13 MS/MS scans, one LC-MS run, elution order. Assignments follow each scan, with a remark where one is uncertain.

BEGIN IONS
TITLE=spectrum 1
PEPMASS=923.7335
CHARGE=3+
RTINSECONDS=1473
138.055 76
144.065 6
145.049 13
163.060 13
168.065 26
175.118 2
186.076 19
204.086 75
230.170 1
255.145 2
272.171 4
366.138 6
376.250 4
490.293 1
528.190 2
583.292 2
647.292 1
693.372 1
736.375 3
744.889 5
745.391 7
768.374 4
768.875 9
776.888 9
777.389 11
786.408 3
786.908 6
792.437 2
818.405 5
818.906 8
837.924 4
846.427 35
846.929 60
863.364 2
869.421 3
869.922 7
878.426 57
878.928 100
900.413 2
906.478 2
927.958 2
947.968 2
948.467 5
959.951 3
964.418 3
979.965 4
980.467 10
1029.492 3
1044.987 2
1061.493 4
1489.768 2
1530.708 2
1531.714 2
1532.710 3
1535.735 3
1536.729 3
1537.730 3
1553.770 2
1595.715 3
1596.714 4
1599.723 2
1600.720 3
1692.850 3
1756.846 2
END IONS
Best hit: [+304.2071]-AN[+1216.4229]VTSENNM[+15.9949]PR
Estimated probability: 90%
Explained intensity: 63%
Protein match: Integrin alpha-M (ITGAM, P11215)
Protein's organism: Homo sapiens
Matched peaks: 878.928 -> Y1^2 M+1, 138.055 -> HexNAc fragment, 204.086 -> HexNAc, 878.426 -> Y1^2, 168.065 -> HexNAc-2H2O, 186.076 -> HexNAc-H2O, 777.389 -> Y0^2 M+1, 980.467 -> Y2^2 M+1, 776.888 -> Y0^2, 366.138 -> HexHexNAc, 144.065 -> HexNAc fragment, 979.965 -> Y2^2, 376.250 -> b1, 272.171 -> y2, 964.418 -> y8, 863.364 -> y7, 583.292 -> y5-CH4SO, 900.413 -> y8-CH4SO, 175.118 -> y1, 906.478 -> b6, 255.145 -> y2-NH3, 528.190 -> Hex2HexNAc, 647.292 -> y5, 490.293 -> b2

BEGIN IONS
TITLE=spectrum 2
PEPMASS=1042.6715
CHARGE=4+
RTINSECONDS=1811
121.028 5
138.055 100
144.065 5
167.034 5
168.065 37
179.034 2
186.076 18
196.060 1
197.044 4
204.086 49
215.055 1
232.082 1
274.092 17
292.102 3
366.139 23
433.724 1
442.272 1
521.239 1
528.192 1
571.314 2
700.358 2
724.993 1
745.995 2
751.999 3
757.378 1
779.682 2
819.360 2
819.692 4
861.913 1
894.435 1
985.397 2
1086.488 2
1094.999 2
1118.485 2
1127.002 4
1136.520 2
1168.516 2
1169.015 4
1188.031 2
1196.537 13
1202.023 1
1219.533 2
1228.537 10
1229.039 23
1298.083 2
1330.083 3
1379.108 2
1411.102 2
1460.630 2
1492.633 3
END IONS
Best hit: [+304.2071]-HEEGHM[+15.9949]LN[+1913.6770]C[+57.0215]TC[+57.0215]FGQGR with an M+1 precursor
Estimated probability: 90%
Explained intensity: 81%
Protein match: Fibronectin (FN1, P02751)
Protein's organism: Homo sapiens
Matched peaks: 138.055 -> HexNAc fragment, 204.086 -> HexNAc, 168.065 -> HexNAc-2H2O, 366.139 -> HexHexNAc, 1229.039 -> Y1^2 M+1, 186.076 -> HexNAc-H2O, 274.092 -> NeuAc-H2O, 1228.537 -> Y1^2, 144.065 -> HexNAc fragment, 819.692 -> Y1^3 M+1, 1127.002 -> Y0^2, 1330.083 -> Y2^2, 292.102 -> NeuAc, 1411.102 -> Y3^2, 700.358 -> b3, 819.360 -> Y1^3, 571.314 -> b2, 985.397 -> y8, 757.378 -> b4, 894.435 -> b5, 442.272 -> b1, 521.239 -> b6^2, 528.192 -> Hex2HexNAc

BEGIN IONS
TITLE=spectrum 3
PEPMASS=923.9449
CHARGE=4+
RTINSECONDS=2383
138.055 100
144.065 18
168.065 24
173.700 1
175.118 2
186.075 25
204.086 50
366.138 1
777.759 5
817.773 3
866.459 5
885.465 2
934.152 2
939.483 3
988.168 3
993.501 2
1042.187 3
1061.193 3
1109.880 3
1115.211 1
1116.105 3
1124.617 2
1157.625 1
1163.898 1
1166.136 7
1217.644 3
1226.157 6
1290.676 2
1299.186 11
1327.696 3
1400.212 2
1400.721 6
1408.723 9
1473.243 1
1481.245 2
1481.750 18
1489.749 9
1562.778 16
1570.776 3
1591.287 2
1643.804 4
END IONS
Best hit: no reliable match

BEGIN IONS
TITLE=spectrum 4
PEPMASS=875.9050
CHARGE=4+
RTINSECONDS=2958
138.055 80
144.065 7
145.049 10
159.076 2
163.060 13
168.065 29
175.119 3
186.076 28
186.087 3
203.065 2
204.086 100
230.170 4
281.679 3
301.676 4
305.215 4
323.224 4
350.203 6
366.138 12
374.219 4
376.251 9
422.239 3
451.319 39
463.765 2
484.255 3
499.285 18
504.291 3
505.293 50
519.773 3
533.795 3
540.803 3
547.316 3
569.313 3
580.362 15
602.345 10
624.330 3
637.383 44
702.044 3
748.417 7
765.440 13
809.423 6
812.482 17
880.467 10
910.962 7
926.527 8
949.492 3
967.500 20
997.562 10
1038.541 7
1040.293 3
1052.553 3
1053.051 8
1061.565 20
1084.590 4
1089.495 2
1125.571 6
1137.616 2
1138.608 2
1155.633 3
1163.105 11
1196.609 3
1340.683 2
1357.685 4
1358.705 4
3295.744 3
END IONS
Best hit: [+304.2071]-AEPPLN[+1378.4757]ASASDQGEK[+304.2071]
Estimated probability: 90%
Explained intensity: 84%
Protein match: Hypoxia up-regulated protein 1 (HYOU1, Q9Y4L1)
Protein's organism: Homo sapiens
Matched peaks: 204.086 -> HexNAc, 138.055 -> HexNAc fragment, 505.293 -> b2, 637.383 -> y3, 451.319 -> y1, 168.065 -> HexNAc-2H2O, 186.076 -> HexNAc-H2O, 1061.565 -> Y0^2, 967.500 -> y6, 812.482 -> b5, 580.362 -> y2, 765.440 -> y4, 366.138 -> HexHexNAc, 1163.105 -> Y1^2, 880.467 -> y5, 997.562 -> b7, 602.345 -> b3, 376.251 -> b1, 926.527 -> b6, 144.065 -> HexNAc fragment, 748.417 -> y4-NH3, 1038.541 -> y7, 809.423 -> y13^2, 1125.571 -> y8, 305.215 -> tag ion, 374.219 -> y4-H2O^2, 1084.590 -> b8, 1357.685 -> b11, 1155.633 -> b9, 1196.609 -> y9, 422.239 -> int(PPLN), 949.492 -> y6-H2O, 519.773 -> y7^2, 186.087 -> int(NA), 484.255 -> y6^2, 281.679 -> y2-H2O^2, 203.065 -> int(SD), 1138.608 -> b9-NH3, 159.076 -> int(AS), 1137.616 -> b9-H2O

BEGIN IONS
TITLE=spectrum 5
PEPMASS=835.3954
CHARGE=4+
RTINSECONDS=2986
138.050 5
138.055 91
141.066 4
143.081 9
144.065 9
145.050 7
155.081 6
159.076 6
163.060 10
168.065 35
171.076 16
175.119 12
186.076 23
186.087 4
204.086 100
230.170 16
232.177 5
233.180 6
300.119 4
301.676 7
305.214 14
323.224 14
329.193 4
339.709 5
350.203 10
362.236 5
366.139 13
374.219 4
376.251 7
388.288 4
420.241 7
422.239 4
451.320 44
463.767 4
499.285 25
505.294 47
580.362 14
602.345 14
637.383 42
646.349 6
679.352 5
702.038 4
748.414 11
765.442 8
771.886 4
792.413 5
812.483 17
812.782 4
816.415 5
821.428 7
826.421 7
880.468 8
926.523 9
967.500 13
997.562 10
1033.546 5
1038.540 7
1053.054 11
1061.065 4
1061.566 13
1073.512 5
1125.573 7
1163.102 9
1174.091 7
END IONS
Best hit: [+304.2071]-AEPPLN[+1216.4229]ASASDQGEK[+304.2071]
Estimated probability: 90%
Explained intensity: 69%
Protein match: Hypoxia up-regulated protein 1 (HYOU1, Q9Y4L1)
Protein's organism: Homo sapiens
Matched peaks: 204.086 -> HexNAc, 138.055 -> HexNAc fragment, 505.294 -> b2, 451.320 -> y1, 637.383 -> y3, 168.065 -> HexNAc-2H2O, 186.076 -> HexNAc-H2O, 812.483 -> b5, 602.345 -> b3, 580.362 -> y2, 305.214 -> tag ion, 1061.566 -> Y0^2, 967.500 -> y6, 366.139 -> HexHexNAc, 748.414 -> y4-NH3, 997.562 -> b7, 1163.102 -> Y1^2, 926.523 -> b6, 144.065 -> HexNAc fragment, 880.468 -> y5, 765.442 -> y4, 376.251 -> b1, 1125.573 -> y8, 1038.540 -> y7, 159.076 -> int(AS), 374.219 -> y4-H2O^2, 141.066 -> int(AS-H2O), 422.239 -> int(PPLN), 186.087 -> int(NA)

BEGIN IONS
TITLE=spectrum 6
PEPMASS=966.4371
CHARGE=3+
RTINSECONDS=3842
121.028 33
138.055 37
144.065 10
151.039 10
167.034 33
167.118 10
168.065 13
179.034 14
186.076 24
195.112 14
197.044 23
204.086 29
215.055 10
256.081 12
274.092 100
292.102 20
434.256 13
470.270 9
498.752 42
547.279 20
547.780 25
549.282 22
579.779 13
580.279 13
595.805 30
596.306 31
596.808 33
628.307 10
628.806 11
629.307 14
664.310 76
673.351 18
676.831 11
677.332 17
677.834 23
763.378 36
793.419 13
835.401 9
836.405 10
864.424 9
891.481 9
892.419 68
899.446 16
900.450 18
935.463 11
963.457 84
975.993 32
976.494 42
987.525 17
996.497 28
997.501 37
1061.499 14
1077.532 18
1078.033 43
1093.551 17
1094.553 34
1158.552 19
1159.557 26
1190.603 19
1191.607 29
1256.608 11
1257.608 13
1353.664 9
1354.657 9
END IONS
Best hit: unassigned

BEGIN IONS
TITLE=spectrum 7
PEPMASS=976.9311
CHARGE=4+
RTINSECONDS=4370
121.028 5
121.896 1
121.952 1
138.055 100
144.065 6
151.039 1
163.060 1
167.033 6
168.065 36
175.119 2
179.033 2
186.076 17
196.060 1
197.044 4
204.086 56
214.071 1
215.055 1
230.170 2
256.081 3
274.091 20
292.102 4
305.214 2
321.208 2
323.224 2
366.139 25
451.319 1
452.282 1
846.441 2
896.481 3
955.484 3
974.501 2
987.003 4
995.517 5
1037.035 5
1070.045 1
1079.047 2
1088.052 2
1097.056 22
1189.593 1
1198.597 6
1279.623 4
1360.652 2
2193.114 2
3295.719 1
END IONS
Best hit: [+304.2071]-FN[+1913.6770]SSYLQGTNQITGR with an M+1 precursor
Estimated probability: 90%
Explained intensity: 85%
Protein match: Apolipoprotein B-100 (APOB, P04114)
Protein's organism: Homo sapiens
Matched peaks: 138.055 -> HexNAc fragment, 204.086 -> HexNAc, 168.065 -> HexNAc-2H2O, 366.139 -> HexHexNAc, 1097.056 -> Y1^2, 274.091 -> NeuAc-H2O, 186.076 -> HexNAc-H2O, 144.065 -> HexNAc fragment, 1198.597 -> Y2^2, 995.517 -> Y0^2, 1279.623 -> Y3^2, 292.102 -> NeuAc, 2193.114 -> Y1, 1360.652 -> Y4^2, 846.441 -> y8, 974.501 -> y9, 175.119 -> y1, 305.214 -> tag ion, 452.282 -> b1

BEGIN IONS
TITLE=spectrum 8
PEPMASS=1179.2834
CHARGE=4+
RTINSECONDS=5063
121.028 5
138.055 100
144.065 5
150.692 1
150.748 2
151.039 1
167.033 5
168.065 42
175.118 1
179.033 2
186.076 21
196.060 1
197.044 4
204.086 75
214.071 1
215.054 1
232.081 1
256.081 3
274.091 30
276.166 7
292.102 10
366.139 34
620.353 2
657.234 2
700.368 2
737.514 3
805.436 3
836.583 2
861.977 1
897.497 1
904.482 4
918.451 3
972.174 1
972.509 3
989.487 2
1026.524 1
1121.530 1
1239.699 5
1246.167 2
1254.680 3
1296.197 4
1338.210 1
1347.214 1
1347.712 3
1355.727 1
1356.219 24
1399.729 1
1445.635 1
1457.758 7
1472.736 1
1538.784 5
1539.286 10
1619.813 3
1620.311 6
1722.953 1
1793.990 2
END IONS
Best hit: [+304.2071]-K[+304.2071]VC[+57.0215]QDC[+57.0215]PLLAPLN[+2204.7724]DTR with an M+1 precursor
Estimated probability: 90%
Explained intensity: 89%
Protein match: Alpha-2-HS-glycoprotein (AHSG, P02765)
Protein's organism: Homo sapiens
Matched peaks: 138.055 -> HexNAc fragment, 204.086 -> HexNAc, 168.065 -> HexNAc-2H2O, 366.139 -> HexHexNAc, 274.091 -> NeuAc-H2O, 1356.219 -> Y1^2, 186.076 -> HexNAc-H2O, 292.102 -> NeuAc, 1539.286 -> Y3^2 M+1, 276.166 -> y2, 1457.758 -> Y2^2, 1620.311 -> Y4^2 M+1, 1239.699 -> b5, 144.065 -> HexNAc fragment, 1538.784 -> Y3^2, 904.482 -> Y1^3, 1254.680 -> Y0^2, 972.509 -> Y2^3 M+1, 737.514 -> b1, 1619.813 -> Y4^2, 805.436 -> b8^2, 620.353 -> b5^2, 1793.990 -> b10, 836.583 -> b2, 657.234 -> HexHexNAcNeuAc, 700.368 -> b6^2, 1722.953 -> b9, 861.977 -> b9^2, 897.497 -> b10^2, 972.174 -> Y2^3, 1399.729 -> b6, 175.118 -> y1

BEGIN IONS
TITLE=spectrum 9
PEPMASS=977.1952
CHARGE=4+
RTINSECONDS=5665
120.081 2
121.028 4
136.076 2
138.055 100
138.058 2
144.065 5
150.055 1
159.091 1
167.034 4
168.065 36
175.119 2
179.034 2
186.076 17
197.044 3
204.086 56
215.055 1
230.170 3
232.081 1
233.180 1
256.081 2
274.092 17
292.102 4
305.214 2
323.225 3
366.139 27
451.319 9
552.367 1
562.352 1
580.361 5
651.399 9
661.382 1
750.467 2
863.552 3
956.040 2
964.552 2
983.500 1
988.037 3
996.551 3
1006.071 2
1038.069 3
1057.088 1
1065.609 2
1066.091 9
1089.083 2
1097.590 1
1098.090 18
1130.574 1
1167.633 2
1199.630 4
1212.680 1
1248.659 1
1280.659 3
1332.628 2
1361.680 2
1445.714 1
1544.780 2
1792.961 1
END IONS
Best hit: [+304.2071]-N[+1913.6770]M[+15.9949]TLFSDLVAEK[+304.2071]
Estimated probability: 90%
Explained intensity: 82%
Protein match: Collagen alpha-2(VI) chain (COL6A2, P12110)
Protein's organism: Homo sapiens
Matched peaks: 138.055 -> HexNAc fragment, 204.086 -> HexNAc, 168.065 -> HexNAc-2H2O, 366.139 -> HexHexNAc, 1098.090 -> Y1^2, 274.092 -> NeuAc-H2O, 186.076 -> HexNAc-H2O, 651.399 -> y3, 451.319 -> y1, 580.361 -> y2, 144.065 -> HexNAc fragment, 292.102 -> NeuAc, 1199.630 -> Y2^2, 1280.659 -> Y3^2, 996.551 -> Y0^2, 863.552 -> y5, 120.081 -> imm. F, 750.467 -> y4, 305.214 -> tag ion, 1065.609 -> y7, 1361.680 -> Y4^2, 1212.680 -> y8, 562.352 -> y2-H2O

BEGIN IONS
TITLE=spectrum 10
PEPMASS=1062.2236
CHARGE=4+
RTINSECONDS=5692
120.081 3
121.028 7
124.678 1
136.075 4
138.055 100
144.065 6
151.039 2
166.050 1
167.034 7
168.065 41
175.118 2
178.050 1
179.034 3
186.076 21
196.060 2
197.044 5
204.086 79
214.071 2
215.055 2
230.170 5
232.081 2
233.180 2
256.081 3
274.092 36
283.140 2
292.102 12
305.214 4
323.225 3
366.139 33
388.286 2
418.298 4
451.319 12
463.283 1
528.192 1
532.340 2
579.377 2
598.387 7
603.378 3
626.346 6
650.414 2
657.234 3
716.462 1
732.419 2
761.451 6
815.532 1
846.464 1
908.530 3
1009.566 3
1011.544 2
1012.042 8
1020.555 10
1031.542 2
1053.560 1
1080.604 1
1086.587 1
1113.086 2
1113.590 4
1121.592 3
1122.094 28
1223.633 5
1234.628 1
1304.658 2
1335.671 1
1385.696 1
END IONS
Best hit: [+304.2071]-LNAENN[+2204.7724]ATFYFK[+304.2071] with an M+1 precursor
Estimated probability: 90%
Explained intensity: 82%
Protein match: Kininogen-1 (KNG1, P01042)
Protein's organism: Homo sapiens
Matched peaks: 138.055 -> HexNAc fragment, 204.086 -> HexNAc, 168.065 -> HexNAc-2H2O, 274.092 -> NeuAc-H2O, 366.139 -> HexHexNAc, 1122.094 -> Y1^2, 186.076 -> HexNAc-H2O, 292.102 -> NeuAc, 451.319 -> y1, 1020.555 -> Y0^2, 598.387 -> y2, 761.451 -> y3, 144.065 -> HexNAc fragment, 1223.633 -> Y2^2, 305.214 -> tag ion, 136.075 -> imm. Y, 418.298 -> b1, 120.081 -> imm. F, 657.234 -> HexHexNAcNeuAc, 1009.566 -> y5, 603.378 -> b3, 1031.542 -> b7, 732.419 -> b4, 1304.658 -> Y3^2, 532.340 -> b2, 528.192 -> Hex2HexNAc, 1080.604 -> y6, 846.464 -> b5, 1385.696 -> Y4^2

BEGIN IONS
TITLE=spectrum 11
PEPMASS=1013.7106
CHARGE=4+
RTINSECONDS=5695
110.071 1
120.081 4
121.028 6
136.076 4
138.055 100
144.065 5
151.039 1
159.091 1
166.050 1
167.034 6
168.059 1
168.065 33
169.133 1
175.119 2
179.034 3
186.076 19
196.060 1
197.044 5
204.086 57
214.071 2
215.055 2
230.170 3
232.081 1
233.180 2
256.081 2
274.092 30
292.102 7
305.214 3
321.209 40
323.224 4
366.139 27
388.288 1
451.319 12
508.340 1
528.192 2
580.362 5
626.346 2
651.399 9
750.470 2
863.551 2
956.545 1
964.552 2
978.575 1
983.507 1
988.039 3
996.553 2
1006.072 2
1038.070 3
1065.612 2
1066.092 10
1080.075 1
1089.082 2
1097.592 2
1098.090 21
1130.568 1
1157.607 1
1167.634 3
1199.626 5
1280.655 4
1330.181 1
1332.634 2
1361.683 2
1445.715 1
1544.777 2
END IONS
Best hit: [+304.2071]-NM[+15.9949]TLFSDLVAEK[+304.2071] carrying about 2060 Da of N-glycan of unsettled composition
Estimated probability: 90%
Matched peaks: 138.055 -> HexNAc fragment, 204.086 -> HexNAc, 168.065 -> HexNAc-2H2O, 274.092 -> NeuAc-H2O, 366.139 -> HexHexNAc, 1098.090 -> Y1^2, 186.076 -> HexNAc-H2O, 451.319 -> y1, 651.399 -> y3, 292.102 -> NeuAc, 144.065 -> HexNAc fragment, 580.362 -> y2, 1199.626 -> Y2^2, 120.081 -> imm. F, 1280.655 -> Y3^2, 305.214 -> tag ion, 863.551 -> y5, 750.470 -> y4, 1065.612 -> y7, 996.553 -> Y0^2, 1361.683 -> Y4^2, 528.192 -> Hex2HexNAc, 978.575 -> y6

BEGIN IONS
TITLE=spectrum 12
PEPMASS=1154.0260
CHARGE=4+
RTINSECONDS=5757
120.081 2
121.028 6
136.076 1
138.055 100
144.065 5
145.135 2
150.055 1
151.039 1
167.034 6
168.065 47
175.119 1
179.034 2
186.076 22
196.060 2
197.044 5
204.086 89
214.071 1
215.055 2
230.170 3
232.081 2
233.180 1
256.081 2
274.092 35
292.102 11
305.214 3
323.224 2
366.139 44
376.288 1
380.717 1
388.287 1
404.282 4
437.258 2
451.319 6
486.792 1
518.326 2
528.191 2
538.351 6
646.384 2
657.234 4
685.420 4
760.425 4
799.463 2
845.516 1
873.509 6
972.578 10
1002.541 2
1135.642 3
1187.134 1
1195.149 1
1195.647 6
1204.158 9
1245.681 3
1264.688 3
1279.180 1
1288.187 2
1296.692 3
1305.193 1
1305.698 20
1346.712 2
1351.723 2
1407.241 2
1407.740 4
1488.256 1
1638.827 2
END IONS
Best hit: [+304.2071]-VNQNLVYESGSLN[+2204.7724]FSK[+304.2071] with an M+1 precursor
Estimated probability: 90%
Explained intensity: 87%
Protein match: Apolipoprotein B-100 (APOB, P04114)
Protein's organism: Homo sapiens
Matched peaks: 138.055 -> HexNAc fragment, 204.086 -> HexNAc, 168.065 -> HexNAc-2H2O, 366.139 -> HexHexNAc, 274.092 -> NeuAc-H2O, 186.076 -> HexNAc-H2O, 1305.698 -> Y1^2, 292.102 -> NeuAc, 972.578 -> b6, 1204.158 -> Y0^2, 538.351 -> y2, 873.509 -> b5, 451.319 -> y1, 144.065 -> HexNAc fragment, 760.425 -> b4, 657.234 -> HexHexNAcNeuAc, 404.282 -> b1, 1407.740 -> Y2^2 M+1, 685.420 -> y3, 1135.642 -> b7, 1264.688 -> b8, 305.214 -> tag ion, 646.384 -> b3, 1407.241 -> Y2^2, 120.081 -> imm. F, 799.463 -> y4, 518.326 -> b2, 528.191 -> Hex2HexNAc, 1351.723 -> b9, 136.076 -> imm. Y, 1488.256 -> Y3^2, 376.288 -> a1, 845.516 -> a5

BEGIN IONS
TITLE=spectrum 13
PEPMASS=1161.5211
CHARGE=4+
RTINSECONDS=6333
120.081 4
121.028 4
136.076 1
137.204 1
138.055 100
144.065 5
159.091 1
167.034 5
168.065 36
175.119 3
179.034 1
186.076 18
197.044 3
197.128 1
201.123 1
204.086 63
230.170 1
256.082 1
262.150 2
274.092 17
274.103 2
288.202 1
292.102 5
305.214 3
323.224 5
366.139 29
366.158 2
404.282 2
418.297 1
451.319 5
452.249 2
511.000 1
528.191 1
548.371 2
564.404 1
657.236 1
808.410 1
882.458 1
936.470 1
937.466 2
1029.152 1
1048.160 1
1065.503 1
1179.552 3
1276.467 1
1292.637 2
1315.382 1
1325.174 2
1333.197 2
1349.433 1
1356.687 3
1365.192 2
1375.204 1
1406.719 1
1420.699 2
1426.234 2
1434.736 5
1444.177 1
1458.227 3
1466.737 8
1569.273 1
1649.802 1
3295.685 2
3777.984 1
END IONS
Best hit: [+304.2071]-M[+15.9949]LN[+1913.6770]TSSLLEQLNEQFNWVSR
Estimated probability: 90%
Explained intensity: 81%
Protein match: Clusterin (CLU, P10909)
Protein's organism: Homo sapiens
Matched peaks: 138.055 -> HexNAc fragment, 204.086 -> HexNAc, 168.065 -> HexNAc-2H2O, 366.139 -> HexHexNAc, 186.076 -> HexNAc-H2O, 274.092 -> NeuAc-H2O, 1466.737 -> Y1^2, 292.102 -> NeuAc, 144.065 -> HexNAc fragment, 120.081 -> imm. F, 175.119 -> y1, 305.214 -> tag ion, 1179.552 -> y9, 1292.637 -> y10, 1365.192 -> Y0^2, 452.249 -> b1, 262.150 -> y2, 1420.699 -> y11, 937.466 -> b6-NH3, 808.410 -> y6, 528.191 -> Hex2HexNAc, 159.091 -> imm. W, 657.236 -> HexHexNAcNeuAc, 936.470 -> y7, 201.123 -> int(SL), 1065.503 -> y8

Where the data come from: Species: Homo sapiens. Proteolytic enzyme: trypsin. The peptide ions were fragmented by HCD; the mass spectrometer was Orbitrap Exploris 480.